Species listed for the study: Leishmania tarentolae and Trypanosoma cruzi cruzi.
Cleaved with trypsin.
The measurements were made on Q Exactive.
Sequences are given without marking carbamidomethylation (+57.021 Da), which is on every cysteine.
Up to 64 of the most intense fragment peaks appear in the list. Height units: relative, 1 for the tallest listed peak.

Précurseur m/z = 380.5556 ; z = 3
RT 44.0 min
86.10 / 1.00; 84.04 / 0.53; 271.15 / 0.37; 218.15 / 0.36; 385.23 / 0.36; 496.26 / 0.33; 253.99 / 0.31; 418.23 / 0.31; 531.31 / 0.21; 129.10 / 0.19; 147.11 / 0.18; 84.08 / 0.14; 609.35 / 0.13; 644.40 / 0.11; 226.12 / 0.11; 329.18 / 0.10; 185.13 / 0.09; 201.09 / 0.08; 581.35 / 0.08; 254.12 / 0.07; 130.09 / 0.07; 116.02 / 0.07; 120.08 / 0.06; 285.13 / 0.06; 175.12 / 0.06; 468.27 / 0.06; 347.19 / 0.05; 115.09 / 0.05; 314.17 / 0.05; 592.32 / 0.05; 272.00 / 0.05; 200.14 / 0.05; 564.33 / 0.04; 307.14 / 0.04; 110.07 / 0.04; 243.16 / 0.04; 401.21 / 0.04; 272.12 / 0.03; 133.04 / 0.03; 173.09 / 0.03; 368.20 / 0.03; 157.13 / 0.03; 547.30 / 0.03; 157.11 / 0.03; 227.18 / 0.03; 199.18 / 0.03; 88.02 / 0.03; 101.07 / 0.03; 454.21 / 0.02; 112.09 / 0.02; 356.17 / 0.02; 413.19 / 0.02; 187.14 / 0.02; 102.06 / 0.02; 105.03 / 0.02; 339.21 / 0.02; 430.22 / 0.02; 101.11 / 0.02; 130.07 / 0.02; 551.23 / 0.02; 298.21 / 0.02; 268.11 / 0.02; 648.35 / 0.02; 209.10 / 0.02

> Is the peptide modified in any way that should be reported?
No, there is none to report.

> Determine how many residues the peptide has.
The peptide is 10 residues long.

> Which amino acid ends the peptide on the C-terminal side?
K = lysine.

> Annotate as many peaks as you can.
{"84.04": "immonium E-H2O", "84.08": "immonium K-NH3", "86.10": "immonium L/I", "101.07": "immonium Q", "101.11": "immonium K", "102.06": "immonium E", "112.09": "immonium R-NH3", "129.10": "y1-H2O", "130.09": "y1-NH3", "147.11": "y1", "157.13": "internal LA-CO", "173.09": "internal AE-CO", "185.13": "internal LA", "199.18": "internal LL-CO", "200.14": "y2-H2O", "201.09": "internal AE", "218.15": "y2", "226.12": "internal PQ", "227.18": "internal LL", "243.16": "a2", "254.12": "b2-NH3", "271.15": "b2", "272.12": "internal AEA", "298.21": "internal LLA", "314.17": "internal LAE", "329.18": "y3-H2O", "347.19": "y3", "368.20": "b3", "418.23": "y4", "468.27": "a4", "496.26": "b4", "531.31": "y5", "581.35": "a5", "592.32": "b5-NH3", "609.35": "b5", "644.40": "y6"}

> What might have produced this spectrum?
RNPQLLAEAK [0.99]

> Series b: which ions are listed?
b2, b3, b4 and b5.

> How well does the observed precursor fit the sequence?
From the calculated m/z, 380.5559, an error of -0.8 ppm follows.

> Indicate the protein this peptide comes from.
Uncharacterized protein (LtaPh_0305800, A0A640K7D3, Leishmania tarentolae), residues 202 to 211.